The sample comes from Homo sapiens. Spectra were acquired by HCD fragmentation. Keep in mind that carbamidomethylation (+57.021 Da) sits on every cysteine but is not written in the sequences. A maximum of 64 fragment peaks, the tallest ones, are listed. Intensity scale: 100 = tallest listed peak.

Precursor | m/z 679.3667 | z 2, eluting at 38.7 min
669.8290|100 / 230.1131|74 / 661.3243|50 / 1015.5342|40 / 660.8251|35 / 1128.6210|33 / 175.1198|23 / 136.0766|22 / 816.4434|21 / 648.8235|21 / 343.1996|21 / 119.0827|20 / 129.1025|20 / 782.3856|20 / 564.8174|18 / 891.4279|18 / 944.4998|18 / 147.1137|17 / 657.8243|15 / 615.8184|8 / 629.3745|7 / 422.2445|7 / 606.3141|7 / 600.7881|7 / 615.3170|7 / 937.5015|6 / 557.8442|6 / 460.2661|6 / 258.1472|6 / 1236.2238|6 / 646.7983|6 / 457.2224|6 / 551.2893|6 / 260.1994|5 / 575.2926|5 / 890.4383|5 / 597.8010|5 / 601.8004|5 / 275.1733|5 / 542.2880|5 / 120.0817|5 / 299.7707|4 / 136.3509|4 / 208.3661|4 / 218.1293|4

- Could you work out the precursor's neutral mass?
  Computed: 1356.719 Da. Method: (m/z − 1.00728) × 2.

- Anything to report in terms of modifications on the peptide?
  No modification to report.

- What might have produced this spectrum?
    TQLAQHKEFQK | secure

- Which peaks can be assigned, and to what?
  imm(F) 120.0817, y(1)-H2O 129.1025, y(1) 147.1137, b(2) 230.1131, y(2)-NH3 258.1472, y(2) 275.1733, b(3) 343.1996, y(3) 422.2445, b(5) 542.2880, y(4) 551.2893, y(9)(2+) 564.8174, b(10)-NH3(2+) 597.8010, b(10)(2+) 606.3141, y(6) 816.4434, y(7) 944.4998, y(8) 1015.5342, y(9) 1128.6210

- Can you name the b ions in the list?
  b2, b3, b5 and b10.

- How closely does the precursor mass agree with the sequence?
  The calculated m/z comes out at 679.3648, for an error of +2.8 ppm.

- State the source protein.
  Dystonin (DST, Q03001), residues 6742 to 6752.

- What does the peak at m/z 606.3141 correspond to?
  The m/z 606.3141 peak is b(10)(2+), meaning the first 10 residues (TQLAQHKEFQ), charge 2+.